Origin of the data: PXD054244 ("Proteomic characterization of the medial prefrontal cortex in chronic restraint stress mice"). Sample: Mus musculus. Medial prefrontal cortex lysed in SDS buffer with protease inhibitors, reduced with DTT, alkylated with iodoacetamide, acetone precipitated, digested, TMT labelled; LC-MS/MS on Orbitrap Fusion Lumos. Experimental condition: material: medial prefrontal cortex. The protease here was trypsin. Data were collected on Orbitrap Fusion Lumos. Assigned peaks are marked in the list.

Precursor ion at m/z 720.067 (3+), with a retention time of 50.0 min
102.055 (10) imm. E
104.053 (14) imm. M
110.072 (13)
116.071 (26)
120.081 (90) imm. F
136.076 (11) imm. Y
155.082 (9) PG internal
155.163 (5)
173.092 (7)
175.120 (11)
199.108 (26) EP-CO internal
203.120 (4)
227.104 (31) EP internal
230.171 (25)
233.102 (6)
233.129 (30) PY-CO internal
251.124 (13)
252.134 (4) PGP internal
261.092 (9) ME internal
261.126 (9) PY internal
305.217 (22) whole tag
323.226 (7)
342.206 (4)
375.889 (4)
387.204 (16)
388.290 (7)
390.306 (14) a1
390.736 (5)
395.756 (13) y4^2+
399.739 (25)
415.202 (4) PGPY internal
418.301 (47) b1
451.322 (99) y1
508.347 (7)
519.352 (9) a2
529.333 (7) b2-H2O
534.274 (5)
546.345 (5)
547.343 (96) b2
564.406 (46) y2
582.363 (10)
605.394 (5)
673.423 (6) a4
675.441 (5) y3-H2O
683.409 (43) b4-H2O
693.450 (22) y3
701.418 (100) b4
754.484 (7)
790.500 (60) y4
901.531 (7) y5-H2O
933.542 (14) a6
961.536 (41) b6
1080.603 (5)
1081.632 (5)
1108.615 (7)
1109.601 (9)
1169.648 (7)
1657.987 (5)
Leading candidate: (+304.21)-IEPGPYFMEPEIK(+304.21)
Match confidence: near certain
Theoretical neutral mass: 2157.1677 Da
Matched intensity: 78%
Bonds covered: 8 of 12
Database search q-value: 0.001
Source protein: E3 ubiquitin-protein ligase HECW2 (Hecw2, Q6I6G8)
Measured neutral mass: 2157.179 Da
Order taken from the database: P3-G4, P5-Y6, F7-E9